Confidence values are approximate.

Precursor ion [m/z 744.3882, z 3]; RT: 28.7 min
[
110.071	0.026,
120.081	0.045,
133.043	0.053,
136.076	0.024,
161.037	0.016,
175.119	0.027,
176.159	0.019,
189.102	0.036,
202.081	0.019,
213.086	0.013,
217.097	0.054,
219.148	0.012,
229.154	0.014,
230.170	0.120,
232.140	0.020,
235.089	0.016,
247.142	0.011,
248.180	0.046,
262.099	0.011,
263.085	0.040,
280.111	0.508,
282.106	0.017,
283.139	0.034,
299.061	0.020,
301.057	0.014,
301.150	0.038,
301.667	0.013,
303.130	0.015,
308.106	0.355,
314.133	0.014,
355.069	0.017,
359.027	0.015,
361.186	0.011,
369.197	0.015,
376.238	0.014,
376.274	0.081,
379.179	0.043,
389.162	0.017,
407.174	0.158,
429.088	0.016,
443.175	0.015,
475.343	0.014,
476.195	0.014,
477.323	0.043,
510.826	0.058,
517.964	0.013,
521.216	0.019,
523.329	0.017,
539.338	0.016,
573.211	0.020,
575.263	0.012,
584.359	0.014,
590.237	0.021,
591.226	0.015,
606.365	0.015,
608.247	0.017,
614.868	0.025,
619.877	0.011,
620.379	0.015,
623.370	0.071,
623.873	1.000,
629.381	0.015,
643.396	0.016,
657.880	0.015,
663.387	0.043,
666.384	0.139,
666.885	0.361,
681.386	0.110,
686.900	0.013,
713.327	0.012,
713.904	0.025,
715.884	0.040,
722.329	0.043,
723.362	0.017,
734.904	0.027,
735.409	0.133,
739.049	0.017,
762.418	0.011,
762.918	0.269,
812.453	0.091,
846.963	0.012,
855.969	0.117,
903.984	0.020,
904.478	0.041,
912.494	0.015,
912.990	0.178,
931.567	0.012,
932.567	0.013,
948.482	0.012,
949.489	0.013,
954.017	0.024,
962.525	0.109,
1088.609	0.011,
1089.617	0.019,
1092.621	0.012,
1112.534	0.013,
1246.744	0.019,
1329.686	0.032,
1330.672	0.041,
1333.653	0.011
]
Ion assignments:
| m/z | ion |
|---|---|
| 376.27 | y(1) |
| 477.32 | y(2) |
| 606.37 | y(3) |
| 663.39 | y(4) |
| 510.83 | y(5)++ |
| 1246.74 | y(7) |
| 623.87 | y(7)++ |
| 681.39 | y(8)++ |
| 762.92 | y(9)++ |
| 812.45 | y(10)++ |
| 855.97 | y(11)++ |
| 912.99 | y(12)++ |
| 962.53 | y(13)++ |
| 308.11 | b(2) |
| 407.17 | b(3) |
| 521.22 | b(4) |
| 608.25 | b(5) |
| 614.87 | y(7)-H2O++ |
| 846.96 | y(11)-H2O++ |
| 903.98 | y(12)-H2O++ |
| 904.48 | y(12)-NH3++ |
| 954.02 | y(13)-NH3++ |
| 389.16 | b(3)-H2O |
| 590.24 | b(5)-H2O |
| 591.23 | b(5)-NH3 |
| 133.04 | a(1) |
| 280.11 | a(2) |
| 379.18 | a(3) |
| 202.08 | int(NS) |
| 213.09 | int(DP) |
| 219.15 | int(FV-CO) |
| 247.14 | int(FV) |
| 283.14 | int(VNS-H2O) |
| 301.15 | int(VNS) |
| 361.19 | int(FVN) |
| 584.36 | int(PEK[+229.1629]) |
| 120.08 | F immonium |
| 136.08 | Y immonium |
| 230.17 | intact tag |
Proposed peptide: C[+57.0215]FVNSVYDPEK[+229.1629]GETK[+229.1629]
Certainty: confident
Mods: carbamidomethylation on C1, a TMT 6/10/11-plex tag on K11 and a TMT 6/10/11-plex tag on K15
Elemental formula: C93[13C]8H157N21[15N]2O31S
Mass error: +3.7 ppm
Intensity explained: 68%
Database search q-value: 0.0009
Protein's organism: Oceanidesulfovibrio marinus
Measured neutral mass: 2230.143 Da
Stretches of unproven order: C1-F2, P9-E10

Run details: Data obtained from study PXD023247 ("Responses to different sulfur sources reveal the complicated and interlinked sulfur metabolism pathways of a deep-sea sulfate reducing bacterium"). Species: Oceanidesulfovibrio marinus. Experimental condition: run type: fraction series; strain: CS1; material: cells. The proteins had been digested by trypsin. Tandem mass spectra were obtained on Q Exactive Plus by means of HCD fragmentation.